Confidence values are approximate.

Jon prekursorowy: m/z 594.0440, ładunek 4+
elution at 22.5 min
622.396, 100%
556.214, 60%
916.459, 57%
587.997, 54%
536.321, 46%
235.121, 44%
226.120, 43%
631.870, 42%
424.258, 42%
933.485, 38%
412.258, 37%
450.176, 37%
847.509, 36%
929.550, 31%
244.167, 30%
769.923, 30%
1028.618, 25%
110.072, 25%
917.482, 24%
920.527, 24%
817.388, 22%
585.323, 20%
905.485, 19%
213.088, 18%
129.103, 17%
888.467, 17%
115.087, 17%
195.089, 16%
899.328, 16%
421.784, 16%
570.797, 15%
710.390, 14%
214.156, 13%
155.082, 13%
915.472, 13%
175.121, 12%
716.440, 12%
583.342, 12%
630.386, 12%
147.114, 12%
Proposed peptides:
#1 GHEHHDGEPDPHVWLSPSLVK, 90%
Modified residues: none | Elemental formula: C106H153N31O32 | Mass error: +7.2 ppm | Matched intensity: 26% | Cleavages seen: 8 of 20 | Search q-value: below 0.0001 | From protein: ABC transporter substrate-binding protein (C3Y92_12430, A0A4P6HMP0) | Residues: 138-158 | Measured neutral mass: 2372.147 Da | Order not shown by the fragments: G1-H2, E3-E8, P9-D10, W14-L15, S16-V20
Fragment ions: 147.114 y1, 630.386 y6, 929.550 y8, 1028.618 y9, 583.342 y10(2+), 631.870 y11(2+), 195.089 b2, 450.176 b8(2+), 556.214 b10(2+), 129.103 y1-H2O, 110.072 imm(H)
Probable second peptide in the scan: QLTDRYGVPQPLPAPK (3+, m/z 594.00): 244.167 y2, 412.258 y4, 622.396 y6, 847.509 y8, 933.485 b8

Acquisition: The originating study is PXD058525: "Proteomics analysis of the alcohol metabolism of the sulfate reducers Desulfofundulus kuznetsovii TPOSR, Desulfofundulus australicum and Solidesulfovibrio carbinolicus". Enzymatic digestion was performed using trypsin. Spectra from Orbitrap Exploris 480, fragmentation method HCD.